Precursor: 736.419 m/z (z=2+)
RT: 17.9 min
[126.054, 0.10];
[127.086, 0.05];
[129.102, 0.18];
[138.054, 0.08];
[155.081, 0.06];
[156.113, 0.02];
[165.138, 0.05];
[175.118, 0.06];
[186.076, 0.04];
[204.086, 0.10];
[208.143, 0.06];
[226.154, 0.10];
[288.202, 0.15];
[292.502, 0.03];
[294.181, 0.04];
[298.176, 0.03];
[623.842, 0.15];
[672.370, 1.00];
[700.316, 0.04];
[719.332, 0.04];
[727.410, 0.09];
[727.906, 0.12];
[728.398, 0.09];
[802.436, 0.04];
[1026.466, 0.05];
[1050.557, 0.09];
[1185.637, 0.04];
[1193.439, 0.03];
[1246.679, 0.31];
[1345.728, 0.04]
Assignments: {"175.118": "y1 +R", "288.202": "y2 +L", "802.436": "y7", "1050.557": "y9 +TF", "1246.679": "y11 +PV", "623.842": "y11 2+", "672.370": "y12 2+ +P", "226.154": "b2 +KP", "208.143": "b2-H2O", "727.410": "prec-H2O 2+", "727.906": "prec-NH3 2+", "294.181": "internal-PPV", "298.176": "internal-PVT"}
Rank 1: KPPVTFAEKGELR (very strong, 99%)
Elemental formula: C67H110N18O19 | Intensity explained: 69% | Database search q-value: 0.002 | Protein: Tripartite motif-containing protein 29 (TRIM29, Q14134) | Observed mass: 1470.823 Da

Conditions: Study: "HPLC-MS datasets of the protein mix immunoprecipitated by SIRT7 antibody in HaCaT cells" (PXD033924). The sample material stems from Homo sapiens. Sample details: strain: HaCaT; material: keratinocyte cell lysate; medium: DMEM with 10% fetal bovine serum. The protein sample was treated with trypsin for digestion. The fragmentation method was HCD, and the measurements were made on Orbitrap Fusion.